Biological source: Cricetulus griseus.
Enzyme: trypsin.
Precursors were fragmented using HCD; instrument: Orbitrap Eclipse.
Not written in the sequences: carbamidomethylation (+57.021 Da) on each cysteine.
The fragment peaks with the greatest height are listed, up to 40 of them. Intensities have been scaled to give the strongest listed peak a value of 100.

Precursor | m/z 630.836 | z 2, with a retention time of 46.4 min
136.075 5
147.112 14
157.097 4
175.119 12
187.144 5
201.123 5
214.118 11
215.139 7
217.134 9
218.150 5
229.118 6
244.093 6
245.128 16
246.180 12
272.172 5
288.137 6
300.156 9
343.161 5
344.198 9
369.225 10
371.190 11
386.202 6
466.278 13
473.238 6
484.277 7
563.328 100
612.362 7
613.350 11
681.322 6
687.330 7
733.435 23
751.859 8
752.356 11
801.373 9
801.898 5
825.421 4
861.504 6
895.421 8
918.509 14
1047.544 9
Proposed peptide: VNEGQGLPPPPR
Confidence: 0.99
PTMs: none
Elemental formula: C55H89N17O17
Explained intensity: 51%
Precursor neutral mass: 1259.657 Da
Order not shown by the fragments: V1-N2, G6-L7
Fragment ions:
y1 175.119
b2 214.118
internal-NE 244.093
y2 272.172
b3 343.161
y3 369.225
y4 466.278
y5 563.328
b7-17 681.322
y7 733.435
y8 861.504
y9 918.509
y10 1047.544